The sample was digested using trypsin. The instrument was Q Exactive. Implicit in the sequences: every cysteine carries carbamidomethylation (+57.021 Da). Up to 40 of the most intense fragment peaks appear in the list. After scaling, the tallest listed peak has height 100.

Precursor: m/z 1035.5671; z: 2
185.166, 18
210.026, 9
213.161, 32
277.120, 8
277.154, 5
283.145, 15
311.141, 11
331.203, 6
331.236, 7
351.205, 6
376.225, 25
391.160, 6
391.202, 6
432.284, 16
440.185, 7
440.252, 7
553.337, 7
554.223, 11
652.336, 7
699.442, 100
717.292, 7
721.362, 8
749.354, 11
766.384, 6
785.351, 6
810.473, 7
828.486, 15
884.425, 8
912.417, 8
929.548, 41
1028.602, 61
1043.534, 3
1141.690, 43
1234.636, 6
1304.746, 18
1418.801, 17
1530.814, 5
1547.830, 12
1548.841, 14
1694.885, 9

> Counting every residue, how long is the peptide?
It has 18 residues.

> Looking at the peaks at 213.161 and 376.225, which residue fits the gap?
A difference of 163.064 is observed; it matches tyrosine (Y), residue mass 163.063.

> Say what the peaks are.
331.236 [y3] | 432.284 [y4] | 699.442 [y7] | 828.486 [y8] | 1028.602 [y10] | 1141.690 [y11] | 1304.746 [y12] | 1418.801 [y13] | 1547.830 [y14] | 1694.885 [y15] | 213.161 [b2] | 376.225 [b3] | 652.336 [b5] | 766.384 [b6] | 810.473 [y8-H2O] | 1530.814 [y14-NH3] | 749.354 [b6-NH3] | 912.417 [b7-NH3] | 185.166 [a2] | 277.120 [int FE] | 277.154 [int LY] | 283.145 [int YF-CO] | 311.141 [int YF] | 391.160 [int FEN] | 391.202 [int NYI] | 440.185 [int YFE] | 440.252 [int PGLTA] | 553.337 [int PGLTAL] | 554.223 [int YFEN] | 1548.841 [y14 isotope]

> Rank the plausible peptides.
VLYFENYIVTEPGLTALK [90%]